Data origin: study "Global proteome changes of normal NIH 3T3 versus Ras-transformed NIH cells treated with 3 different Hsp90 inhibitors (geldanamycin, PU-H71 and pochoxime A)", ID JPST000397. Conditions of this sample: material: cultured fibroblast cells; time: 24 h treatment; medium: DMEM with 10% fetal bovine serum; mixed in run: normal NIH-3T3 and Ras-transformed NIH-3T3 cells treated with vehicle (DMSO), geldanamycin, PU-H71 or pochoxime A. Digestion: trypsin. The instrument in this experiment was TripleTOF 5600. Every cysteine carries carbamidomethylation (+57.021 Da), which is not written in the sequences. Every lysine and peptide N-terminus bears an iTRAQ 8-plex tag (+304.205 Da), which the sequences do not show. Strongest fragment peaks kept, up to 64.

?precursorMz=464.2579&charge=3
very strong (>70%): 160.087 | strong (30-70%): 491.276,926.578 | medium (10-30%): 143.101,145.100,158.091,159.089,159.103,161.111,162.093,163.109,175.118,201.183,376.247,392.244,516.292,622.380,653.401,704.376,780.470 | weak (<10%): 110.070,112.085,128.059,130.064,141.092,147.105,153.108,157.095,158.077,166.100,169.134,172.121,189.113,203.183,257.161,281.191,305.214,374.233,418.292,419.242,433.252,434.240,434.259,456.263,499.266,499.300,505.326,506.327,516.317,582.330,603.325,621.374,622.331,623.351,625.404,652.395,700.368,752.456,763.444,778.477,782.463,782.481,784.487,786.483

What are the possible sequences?
EGPVTSPPFR
Match probability: 99%

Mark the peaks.
491.276 -> b2 | 175.118 -> y1 | 516.292 -> y4 | 158.091 -> y1-NH3 | 704.376 -> y6 | 499.266 -> y4-NH3 | 434.259 -> b1 | 603.325 -> y5 | 419.242 -> y3 | 305.214 -> intact tag | 112.085 -> immonium R-NH3

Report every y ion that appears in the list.
y1, y3, y4, y5 and y6.

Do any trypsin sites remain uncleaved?
No missed sites.

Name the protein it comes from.
Serine/threonine-protein kinase WNK1 (Wnk1, P83741), residues 1968 to 1977.

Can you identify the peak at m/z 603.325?
m/z 603.325 is identified as y5, representing the last 5 residues (SPPFR), charge 1+.